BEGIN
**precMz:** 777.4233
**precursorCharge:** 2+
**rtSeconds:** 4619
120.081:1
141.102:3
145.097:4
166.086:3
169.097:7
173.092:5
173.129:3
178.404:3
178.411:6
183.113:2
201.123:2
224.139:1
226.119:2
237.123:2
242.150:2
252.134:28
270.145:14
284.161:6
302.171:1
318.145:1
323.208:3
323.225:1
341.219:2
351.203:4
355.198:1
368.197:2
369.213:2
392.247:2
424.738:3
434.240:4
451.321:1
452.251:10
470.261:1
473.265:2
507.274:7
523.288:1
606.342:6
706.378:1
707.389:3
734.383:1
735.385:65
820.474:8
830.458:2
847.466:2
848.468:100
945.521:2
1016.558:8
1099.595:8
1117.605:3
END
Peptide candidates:
* [+304.2071]-SDVEIPATVTAF, 99%
Elemental formula: C64[13C]7H113N13[15N]2O23
Backbone bonds with an ion: 10 of 11
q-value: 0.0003
Organism: Homo sapiens
Measured neutral mass: 1552.832 Da
Cleavage: one end was not made by the enzyme
Order not shown by the fragments: V9-T10
Assignments: 166.086 y1, 237.123 y2, 706.378 y7, 392.247 b1, 507.274 b2, 606.342 b3, 735.385 b4, 848.468 b5, 945.521 b6, 1016.558 b7, 1117.605 b8, 830.458 b5-18, 1099.595 b8-18, 707.389 a4, 820.474 a5, 141.102 int. PA-28, 145.097 int. AT-28, 169.097 int. PA, 173.092 int. AT, 173.129 int. TV-28, 183.113 int. TV-18, 201.123 int. TV, 252.134 int. PAT-18, 270.145 int. PAT, 284.161 int. TVT-18, 302.171 int. TVT, 369.213 int. PATV, 470.261 int. PATVT, 120.081 imm F

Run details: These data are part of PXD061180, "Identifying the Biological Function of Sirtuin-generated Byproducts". Species of origin: Homo sapiens. Conditions of this sample: strain: HCT116; material: cell lysate; extract: soluble fraction after 48-58 °C heat gradient; multiplexed treatments: water control, O-acetyl-ADP-ribose, ADP-ribose, nicotinamide, NAD, AMP (1 mM each). Proteins were proteolysed with trypsin. Precursors were fragmented using HCD; instrument: Orbitrap Fusion Lumos.